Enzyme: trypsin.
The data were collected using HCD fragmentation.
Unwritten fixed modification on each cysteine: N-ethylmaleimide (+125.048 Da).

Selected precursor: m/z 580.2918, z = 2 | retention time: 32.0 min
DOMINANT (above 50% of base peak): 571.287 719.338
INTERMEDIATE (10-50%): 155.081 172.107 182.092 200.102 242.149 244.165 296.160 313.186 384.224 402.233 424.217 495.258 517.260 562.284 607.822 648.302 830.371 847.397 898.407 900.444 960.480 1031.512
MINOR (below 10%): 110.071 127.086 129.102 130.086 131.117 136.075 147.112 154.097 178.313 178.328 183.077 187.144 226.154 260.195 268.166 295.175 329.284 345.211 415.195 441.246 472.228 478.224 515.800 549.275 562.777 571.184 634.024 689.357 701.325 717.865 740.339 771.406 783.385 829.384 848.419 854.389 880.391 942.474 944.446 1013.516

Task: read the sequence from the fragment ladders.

Precursor record: m/z 580.2918 | charge 2+ | neutral mass 1158.569 Da.

With water plus a proton (19.018) as the starting point, the y ladder from the C-terminus reads:
y1 147.112: +128.094 = K
y2 244.165: +97.053 = P
y3 345.211: +101.046 = T
y4 402.233: +57.022 = G
y5 517.260: +115.027 = perhaps D
y6 648.302: +131.042 = M
y7 719.338: +71.036 = A
y8 847.397: +128.059 = Q
y9 960.480: +113.083 = L/I
y10 1031.512: +71.032 = A
Last y ion to whole peptide (MH+): 128.06 = Q

The b-ion series, read from the N-terminus, with a start of 1.007 (one proton):
b2 200.102: +199.095 = perhaps A + Q (order unknown)
b3 313.186: +113.084 = L/I
b4 441.246: +128.060 = Q

So far the sequence reads QALQAM(115.027 Da)GTPK, with masses in place of the unread parts. L stands for leucine or isoleucine, which have the same mass.

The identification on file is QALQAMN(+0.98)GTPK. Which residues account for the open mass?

Gap 115.027 -> N(+0.98) (115.027)
The peptide's calculated mass is 1158.570 Da.

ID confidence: almost certain, 99%
Annotated peaks:
- 129.102: y1-H2O
- 130.086: y1-NH3
- 147.112: y1
- 172.107: a2
- 182.092: b2-H2O
- 183.077: b2-NH3
- 200.102: b2
- 226.154: y2-H2O
- 242.149: internal LQ
- 244.165: y2
- 295.175: b3-H2O
- 296.160: b3-NH3
- 313.186: b3
- 345.211: y3
- 384.224: y4-H2O
- 402.233: y4
- 415.195: y8-H2O^2
- 424.217: b4-NH3
- 441.246: b4
- 472.228: y9-NH3^2
- 495.258: b5-NH3
- 517.260: y5
- 571.287: parent-H2O^2
- 648.302: y6
- 701.325: y7-H2O
- 719.338: y7
- 740.339: b7-H2O
- 829.384: y8-H2O
- 830.371: y8-NH3
- 847.397: y8
- 898.407: b9-H2O
- 942.474: y9-H2O
- 960.480: y9
- 1013.516: y10-H2O
- 1031.512: y10